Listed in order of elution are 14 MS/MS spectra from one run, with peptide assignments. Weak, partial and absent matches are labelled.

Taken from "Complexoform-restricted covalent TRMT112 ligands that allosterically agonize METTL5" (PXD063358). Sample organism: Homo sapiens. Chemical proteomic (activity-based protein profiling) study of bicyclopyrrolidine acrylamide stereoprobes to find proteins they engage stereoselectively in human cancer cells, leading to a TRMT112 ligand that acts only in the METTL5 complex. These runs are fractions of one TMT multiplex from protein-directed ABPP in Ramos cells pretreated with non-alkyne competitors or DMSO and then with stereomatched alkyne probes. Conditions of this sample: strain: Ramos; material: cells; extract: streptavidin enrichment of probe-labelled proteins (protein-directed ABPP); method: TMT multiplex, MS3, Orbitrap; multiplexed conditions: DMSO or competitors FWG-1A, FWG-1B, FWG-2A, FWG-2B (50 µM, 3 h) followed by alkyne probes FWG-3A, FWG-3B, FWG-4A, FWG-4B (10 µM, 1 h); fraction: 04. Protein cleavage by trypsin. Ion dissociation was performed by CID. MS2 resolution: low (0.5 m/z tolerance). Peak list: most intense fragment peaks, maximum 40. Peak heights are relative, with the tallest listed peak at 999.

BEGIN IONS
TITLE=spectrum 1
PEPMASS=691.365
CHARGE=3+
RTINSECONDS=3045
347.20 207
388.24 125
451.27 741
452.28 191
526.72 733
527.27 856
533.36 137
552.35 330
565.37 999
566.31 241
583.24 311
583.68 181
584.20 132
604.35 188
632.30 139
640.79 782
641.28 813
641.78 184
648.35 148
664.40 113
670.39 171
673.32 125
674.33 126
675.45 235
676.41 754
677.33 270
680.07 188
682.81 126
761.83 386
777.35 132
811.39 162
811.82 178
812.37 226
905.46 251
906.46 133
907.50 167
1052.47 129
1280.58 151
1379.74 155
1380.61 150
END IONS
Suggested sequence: [TMTpro]-EVDEQM[Oxidation]LN[Deamidated]VQNK[TMTpro] 0.98
Modifications: a TMTpro tag on the N-terminus, oxidation on M6, deamidation on N8 and a TMTpro tag on K12; Order taken from the database: E1-V2, D3-E4
Annotation: [(347.20, "y3(2+)"), (451.27, "y1"), (452.28, "y1 13C"), (526.72, "b6(2+)"), (533.36, "b2"), (565.37, "y2"), (566.31, "y2 13C"), (583.24, "b7(2+)"), (641.28, "b8(2+)"), (648.35, "b3 or y8(2+)"), (675.45, "y3-18"), (676.41, "y3-17"), (677.33, "y3-17 13C"), (777.35, "b4"), (905.46, "b5"), (906.46, "b5 13C"), (907.50, "y5"), (1052.47, "b6"), (1280.58, "b8"), (1379.74, "b9"), (1380.61, "b9 13C")]

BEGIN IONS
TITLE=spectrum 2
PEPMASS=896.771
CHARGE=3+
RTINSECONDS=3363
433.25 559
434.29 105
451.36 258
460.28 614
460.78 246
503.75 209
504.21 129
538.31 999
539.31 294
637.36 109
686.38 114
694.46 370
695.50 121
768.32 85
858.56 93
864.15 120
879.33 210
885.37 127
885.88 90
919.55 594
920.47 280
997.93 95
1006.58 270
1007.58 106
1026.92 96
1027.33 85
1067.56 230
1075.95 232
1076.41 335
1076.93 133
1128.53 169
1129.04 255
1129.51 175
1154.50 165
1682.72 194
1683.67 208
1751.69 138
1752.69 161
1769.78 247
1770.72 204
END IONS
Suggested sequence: [TMTpro]-QPSS[Phospho]PSGEGDGGELSPQGVSK[TMTpro] 0.65; [TMTpro]-QPS[Phospho]SPSGEGDGGELSPQGVSK[TMTpro] 0.15; [TMTpro]-QPSSPS[Phospho]GEGDGGELSPQGVSK[TMTpro] 0.10
Annotation, taking the likeliest candidate: [(433.25, "b1"), (451.36, "y1"), (460.28, "y6(2+)"), (503.75, "y7(2+)"), (538.31, "y2"), (539.31, "y2 13C"), (637.36, "y3"), (686.38, "b4-98"), (694.46, "y4"), (695.50, "y4 13C"), (768.32, "y13(2+)"), (864.15, "prec-98(3+)"), (885.88, "b15(2+)"), (919.55, "y6"), (920.47, "y6 13C"), (997.93, "b17(2+)"), (1006.58, "y7"), (1007.58, "y7 13C"), (1026.92, "b18(2+) or b19-98(2+)"), (1076.41, "b19(2+)"), (1128.53, "y20(2+)"), (1154.50, "b8"), (1682.72, "b14"), (1683.67, "b14 13C"), (1751.69, "b15-18"), (1752.69, "b15-18 13C"), (1769.78, "b15"), (1770.72, "b15 13C")]

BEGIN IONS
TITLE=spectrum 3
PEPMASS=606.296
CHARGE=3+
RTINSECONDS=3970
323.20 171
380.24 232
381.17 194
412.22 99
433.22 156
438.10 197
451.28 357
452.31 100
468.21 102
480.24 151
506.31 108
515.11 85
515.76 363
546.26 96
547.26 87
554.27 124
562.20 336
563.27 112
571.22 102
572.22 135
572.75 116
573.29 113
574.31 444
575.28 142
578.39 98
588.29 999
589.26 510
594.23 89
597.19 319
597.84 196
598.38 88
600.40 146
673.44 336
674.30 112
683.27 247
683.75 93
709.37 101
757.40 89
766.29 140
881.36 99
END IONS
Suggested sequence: [TMTpro]-GLVVDM[Oxidation]DGFEEER selected as M+1 0.99
Modifications: a TMTpro tag on the N-terminus and oxidation on M6; Order taken from the database: G1-V3, D5-M6, E11-R13
Annotation: [(433.22, "y3"), (468.21, "b6(2+)"), (554.27, "b8(2+)"), (562.20, "y4"), (563.27, "y4 13C"), (572.22, "y9(2+)"), (574.31, "b3"), (575.28, "b3 13C"), (673.44, "b4"), (674.30, "b4 13C"), (683.27, "b10-18(2+)"), (709.37, "y5"), (766.29, "y6"), (881.36, "y7")]

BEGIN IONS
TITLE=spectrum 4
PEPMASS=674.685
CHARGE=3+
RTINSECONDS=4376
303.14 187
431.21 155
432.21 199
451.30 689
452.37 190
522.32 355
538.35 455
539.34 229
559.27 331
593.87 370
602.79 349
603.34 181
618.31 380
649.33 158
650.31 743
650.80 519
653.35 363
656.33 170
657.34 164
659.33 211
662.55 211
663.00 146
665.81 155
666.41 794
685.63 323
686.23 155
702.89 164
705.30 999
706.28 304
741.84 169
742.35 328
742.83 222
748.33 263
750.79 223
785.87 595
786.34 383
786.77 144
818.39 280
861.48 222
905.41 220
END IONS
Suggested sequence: [TMTpro]-QISN[Deamidated]LQQSISDAEQR 0.65; [TMTpro]-Q[Deamidated]ISNLQQSISDAEQR 0.30
Annotation, taking the likeliest candidate: [(303.14, "y2"), (432.21, "y3"), (559.27, "b7(2+)"), (593.87, "b8-18(2+)"), (602.79, "b8(2+)"), (618.31, "y5"), (650.31, "b9-18(2+)"), (659.33, "b9(2+)"), (702.89, "b10(2+)"), (705.30, "y6"), (706.28, "y6 13C"), (748.33, "b4"), (818.39, "y7"), (861.48, "b5"), (905.41, "y8")]

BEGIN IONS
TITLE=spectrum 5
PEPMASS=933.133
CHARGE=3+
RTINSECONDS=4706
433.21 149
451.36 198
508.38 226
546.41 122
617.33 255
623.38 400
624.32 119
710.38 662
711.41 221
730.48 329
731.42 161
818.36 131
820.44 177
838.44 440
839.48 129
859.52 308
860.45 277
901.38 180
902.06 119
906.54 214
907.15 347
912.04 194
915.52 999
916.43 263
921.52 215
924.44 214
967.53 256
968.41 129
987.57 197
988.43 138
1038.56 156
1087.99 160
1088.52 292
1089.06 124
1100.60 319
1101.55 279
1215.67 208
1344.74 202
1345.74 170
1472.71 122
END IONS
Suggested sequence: [TMTpro]-QLALEQLDEQDGDAEQSN[Deamidated]GK[TMTpro] 0.98
Modifications: a TMTpro tag on the N-terminus, deamidation on N18 and a TMTpro tag on K20; Order taken from the database: D11-D13
Annotation: [(433.21, "b1"), (451.36, "y1"), (508.38, "y2"), (546.41, "b2"), (617.33, "b3"), (623.38, "y3"), (624.32, "y3 13C"), (710.38, "y4"), (711.41, "y4 13C"), (730.48, "b4"), (731.42, "b4 13C"), (820.44, "y5-18"), (838.44, "y5"), (839.48, "y5 13C"), (859.52, "b5"), (907.15, "b14-18(2+)"), (967.53, "y6"), (968.41, "y6 13C"), (987.57, "b6"), (988.43, "b6 13C"), (1038.56, "y7"), (1088.52, "b17(2+)"), (1100.60, "b7"), (1101.55, "b7 13C"), (1215.67, "b8"), (1344.74, "b9"), (1345.74, "b9 13C"), (1472.71, "b10")]

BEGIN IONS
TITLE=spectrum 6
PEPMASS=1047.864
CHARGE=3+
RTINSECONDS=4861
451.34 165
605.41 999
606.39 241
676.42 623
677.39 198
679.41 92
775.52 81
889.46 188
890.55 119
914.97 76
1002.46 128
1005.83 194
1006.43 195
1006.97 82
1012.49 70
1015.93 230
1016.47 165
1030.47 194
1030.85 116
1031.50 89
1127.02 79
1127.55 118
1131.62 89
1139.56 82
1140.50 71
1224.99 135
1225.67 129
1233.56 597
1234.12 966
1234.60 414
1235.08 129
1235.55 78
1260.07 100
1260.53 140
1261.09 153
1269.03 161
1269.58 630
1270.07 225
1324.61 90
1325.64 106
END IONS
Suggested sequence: [TMTpro]-EEM[Oxidation]SQLTGQN[Deamidated]SGDVNVEINVAPGK[TMTpro] 0.30; [TMTpro]-EEM[Oxidation]SQLTGQNSGDVN[Deamidated]VEINVAPGK[TMTpro] 0.25; [TMTpro]-EEM[Oxidation]SQLTGQ[Deamidated]NSGDVNVEINVAPGK[TMTpro] 0.20; [TMTpro]-EEM[Oxidation]SQ[Deamidated]LTGQNSGDVNVEINVAPGK[TMTpro] 0.15
Annotation, taking the likeliest candidate: [(451.34, "y1"), (605.41, "y3"), (606.39, "y3 13C"), (676.42, "y4"), (677.39, "y4 13C"), (775.52, "y5"), (889.46, "y6"), (890.55, "y6 13C"), (1002.46, "y17(2+) or y7"), (1006.43, "b16(2+)"), (1127.02, "b18(2+)"), (1131.62, "y8"), (1139.56, "b7"), (1140.50, "b7 13C"), (1233.56, "b20(2+)"), (1260.07, "b21-18(2+)"), (1269.58, "b21(2+)"), (1324.61, "b9")]

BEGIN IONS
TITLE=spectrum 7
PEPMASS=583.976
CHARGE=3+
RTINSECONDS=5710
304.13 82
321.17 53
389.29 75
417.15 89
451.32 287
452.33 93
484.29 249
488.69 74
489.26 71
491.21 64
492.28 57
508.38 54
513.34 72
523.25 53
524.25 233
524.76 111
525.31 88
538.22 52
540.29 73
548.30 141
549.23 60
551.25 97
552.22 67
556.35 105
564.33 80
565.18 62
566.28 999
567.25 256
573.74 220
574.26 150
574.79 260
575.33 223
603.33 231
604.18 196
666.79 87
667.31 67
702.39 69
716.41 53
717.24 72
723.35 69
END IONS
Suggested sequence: [TMTpro]-DLAQDEAVWLER selected as M+1 0.99
Modifications: a TMTpro tag on the N-terminus; Order taken from the database: D1-E6, E11-R12
Annotation: [(304.13, "y2"), (417.15, "y3"), (488.69, "b6(2+)"), (524.25, "b7(2+)"), (574.26, "b8(2+)"), (603.33, "y4"), (666.79, "b9(2+)"), (702.39, "y5"), (723.35, "b10(2+)")]

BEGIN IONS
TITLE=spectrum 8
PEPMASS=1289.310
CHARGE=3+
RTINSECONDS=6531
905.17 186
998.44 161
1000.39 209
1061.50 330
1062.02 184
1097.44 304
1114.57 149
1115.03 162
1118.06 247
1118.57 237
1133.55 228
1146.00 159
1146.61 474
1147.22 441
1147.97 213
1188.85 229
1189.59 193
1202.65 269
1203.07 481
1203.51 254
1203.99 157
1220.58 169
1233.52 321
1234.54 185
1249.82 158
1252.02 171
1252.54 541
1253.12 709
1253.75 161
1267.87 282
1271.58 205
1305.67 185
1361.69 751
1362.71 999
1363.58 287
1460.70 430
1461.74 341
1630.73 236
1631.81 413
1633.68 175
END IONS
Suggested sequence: [TMTpro]-EK[TMTpro]NTSSETTM[Oxidation]EEELGLVGATADDTEAELIR selected as M+2 0.80; [TMTpro]-EK[TMTpro]N[Deamidated]TSSETTM[Oxidation]EEELGLVGATADDTEAELIR selected as M+1 0.10
Annotation, taking the likeliest candidate: [(1061.50, "y9"), (1114.57, "y10-18"), (1146.00, "b15(2+)"), (1203.07, "b16(2+)"), (1233.52, "y11"), (1234.54, "y11 13C"), (1252.54, "b17(2+)"), (1271.58, "b18-18(2+)"), (1361.69, "y13"), (1460.70, "y14"), (1461.74, "y14 13C"), (1630.73, "y16")]

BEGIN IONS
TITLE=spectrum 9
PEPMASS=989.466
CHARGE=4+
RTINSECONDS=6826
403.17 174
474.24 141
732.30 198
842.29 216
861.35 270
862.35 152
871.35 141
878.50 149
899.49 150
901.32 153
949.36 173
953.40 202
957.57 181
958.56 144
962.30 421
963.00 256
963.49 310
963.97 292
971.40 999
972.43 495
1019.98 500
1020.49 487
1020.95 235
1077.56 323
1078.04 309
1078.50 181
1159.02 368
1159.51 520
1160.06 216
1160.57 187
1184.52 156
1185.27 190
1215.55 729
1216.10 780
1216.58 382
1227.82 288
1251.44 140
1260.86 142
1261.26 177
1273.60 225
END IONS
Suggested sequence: [TMTpro]-GSLVVTNGGVEHDLDQIDYIDSC[Carbamidomethyl]TAEEEEAEVR selected as M+1 0.65; [TMTpro]-GSLVVTN[Deamidated]GGVEHDLDQIDYIDSC[Carbamidomethyl]TAEEEEAEVR 0.20
Annotation, taking the likeliest candidate: [(403.17, "y3"), (474.24, "y4"), (732.30, "y6"), (842.29, "b14(2+)"), (861.35, "y7"), (862.35, "y7 13C"), (899.49, "b15(2+)"), (949.36, "y16-18(2+)"), (957.57, "b7-18"), (963.97, "b16(2+)"), (1019.98, "b17(2+)"), (1077.56, "b18(2+)"), (1159.51, "b19(2+)"), (1216.10, "b20(2+)"), (1273.60, "b21(2+)")]

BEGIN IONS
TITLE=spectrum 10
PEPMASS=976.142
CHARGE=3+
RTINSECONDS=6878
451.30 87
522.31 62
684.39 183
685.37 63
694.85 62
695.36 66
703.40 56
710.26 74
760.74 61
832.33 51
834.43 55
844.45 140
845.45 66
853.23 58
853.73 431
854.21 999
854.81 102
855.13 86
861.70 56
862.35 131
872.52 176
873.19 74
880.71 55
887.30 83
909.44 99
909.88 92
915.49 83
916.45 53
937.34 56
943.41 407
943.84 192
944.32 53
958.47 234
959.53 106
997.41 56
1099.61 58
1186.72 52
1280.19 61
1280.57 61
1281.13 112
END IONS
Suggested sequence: [TMTpro]-LLEDSNMDTTLEADTGAC[Carbamidomethyl]PEVLAR selected as M+1 0.90
Modifications: a TMTpro tag on the N-terminus and carbamidomethylation on C18; Order taken from the database: L1-S5, N6-M7, D8-L11, E12-G16, P19-R24
Annotation: [(684.39, "y6"), (685.37, "y6 13C"), (694.85, "y13(2+)"), (844.45, "y7"), (845.45, "y7 13C"), (862.35, "b5"), (909.88, "y17(2+)"), (915.49, "y8"), (916.45, "y8 13C"), (958.47, "b6-18")]

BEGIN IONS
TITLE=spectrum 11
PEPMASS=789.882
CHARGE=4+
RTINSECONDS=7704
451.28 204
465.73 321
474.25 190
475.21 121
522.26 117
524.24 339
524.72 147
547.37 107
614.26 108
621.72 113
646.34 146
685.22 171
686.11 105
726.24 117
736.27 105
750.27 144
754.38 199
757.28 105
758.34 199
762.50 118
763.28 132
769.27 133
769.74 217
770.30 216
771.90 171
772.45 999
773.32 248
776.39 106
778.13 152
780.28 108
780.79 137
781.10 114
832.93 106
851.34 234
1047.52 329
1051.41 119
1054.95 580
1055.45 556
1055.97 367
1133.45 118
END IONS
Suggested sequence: [TMTpro]-ANGVASSGVPQEAENEFLSLDDFPDSR selected as M+1 0.90
Modifications: a TMTpro tag on the N-terminus; Order taken from the database: A1-G3, A5-S7, G8-V9, P10-E14, N15-L18, S19-L20, D22-F23, P24-R27
Annotation: [(474.25, "y4"), (524.24, "b9(2+)"), (547.37, "b3"), (646.34, "b4"), (736.27, "y6"), (778.13, "y13(2+)"), (851.34, "y7"), (1047.52, "b9"), (1051.41, "y9"), (1054.95, "y18(2+)"), (1133.45, "y20(2+)")]

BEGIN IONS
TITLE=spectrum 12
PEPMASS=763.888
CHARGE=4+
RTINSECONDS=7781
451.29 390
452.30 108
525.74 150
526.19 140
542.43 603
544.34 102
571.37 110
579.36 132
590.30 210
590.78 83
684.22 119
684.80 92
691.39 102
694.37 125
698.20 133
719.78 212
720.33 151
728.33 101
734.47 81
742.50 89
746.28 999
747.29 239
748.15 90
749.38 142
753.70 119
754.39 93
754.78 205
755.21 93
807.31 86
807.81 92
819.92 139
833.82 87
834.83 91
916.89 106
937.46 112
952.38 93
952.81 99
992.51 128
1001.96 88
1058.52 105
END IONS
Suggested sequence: [TMTpro]-DDTIM[Oxidation]ATESEVTAFAVLDQDQK[TMTpro] selected as M+1 0.90
Modifications: a TMTpro tag on the N-terminus, oxidation on M5 and a TMTpro tag on K22; Order taken from the database: D1-I4, M5-E10, V11-T12, A13-F14, A15-V16, D18-Q19
Annotation: [(451.29, "y1"), (452.30, "y1 13C"), (579.36, "y2"), (694.37, "y3"), (749.38, "b4"), (807.81, "b12(2+)"), (819.92, "y12(2+)"), (916.89, "b14(2+)"), (937.46, "y5"), (992.51, "y15(2+) or b16-18(2+)"), (1001.96, "b16(2+)"), (1058.52, "b17(2+)")]

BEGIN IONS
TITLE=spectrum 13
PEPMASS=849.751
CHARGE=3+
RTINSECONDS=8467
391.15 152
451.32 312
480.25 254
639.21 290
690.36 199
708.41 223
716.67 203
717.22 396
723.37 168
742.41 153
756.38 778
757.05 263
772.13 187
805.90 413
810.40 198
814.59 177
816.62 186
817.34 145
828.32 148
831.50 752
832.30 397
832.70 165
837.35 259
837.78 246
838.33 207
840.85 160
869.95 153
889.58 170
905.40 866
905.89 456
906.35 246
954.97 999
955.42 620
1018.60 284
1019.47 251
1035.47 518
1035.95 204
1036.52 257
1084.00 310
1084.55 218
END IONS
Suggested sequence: [TMTpro]-LGEVSVESENYVQAVEEFQS 0.60
Annotation: [(639.21, "y5"), (756.38, "b11(2+)"), (805.90, "b12(2+)"), (869.95, "b13(2+)"), (889.58, "b6"), (905.40, "b14(2+)"), (954.97, "b15(2+)"), (1018.60, "b7"), (1084.00, "b17(2+)")]

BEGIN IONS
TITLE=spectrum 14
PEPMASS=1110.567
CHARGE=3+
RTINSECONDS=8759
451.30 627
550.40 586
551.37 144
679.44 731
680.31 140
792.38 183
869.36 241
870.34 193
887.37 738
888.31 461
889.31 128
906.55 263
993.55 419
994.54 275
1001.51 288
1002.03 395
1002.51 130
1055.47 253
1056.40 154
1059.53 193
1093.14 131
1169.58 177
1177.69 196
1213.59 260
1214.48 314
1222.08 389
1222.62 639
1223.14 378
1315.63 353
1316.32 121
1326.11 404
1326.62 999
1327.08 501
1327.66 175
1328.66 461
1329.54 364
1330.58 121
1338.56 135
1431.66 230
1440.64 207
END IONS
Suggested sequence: LSQSGEVGEPAGTDPGLDDLDVALSNLEVK[TMTpro] 0.90
Modifications: a TMTpro tag on K30; Order taken from the database: L1-V7, G8-E9, P10-A11, G12-T13, P15-V22, A23-L24
Annotation: [(451.30, "y1"), (550.40, "y2"), (551.37, "y2 13C"), (679.44, "y3"), (680.31, "y3 13C"), (792.38, "y4"), (869.36, "b9-18"), (887.37, "b9"), (888.31, "b9 13C"), (906.55, "y5"), (993.55, "y6"), (994.54, "y6 13C"), (1002.03, "y16(2+)"), (1055.47, "b11"), (1056.40, "b11 13C"), (1059.53, "y17(2+)"), (1177.69, "y8"), (1213.59, "b13"), (1222.62, "y21(2+)"), (1315.63, "y23(2+)"), (1326.62, "b27(2+)"), (1328.66, "b14"), (1329.54, "b14 13C"), (1431.66, "b29-18(2+) or b29-17(2+)"), (1440.64, "b29(2+)")]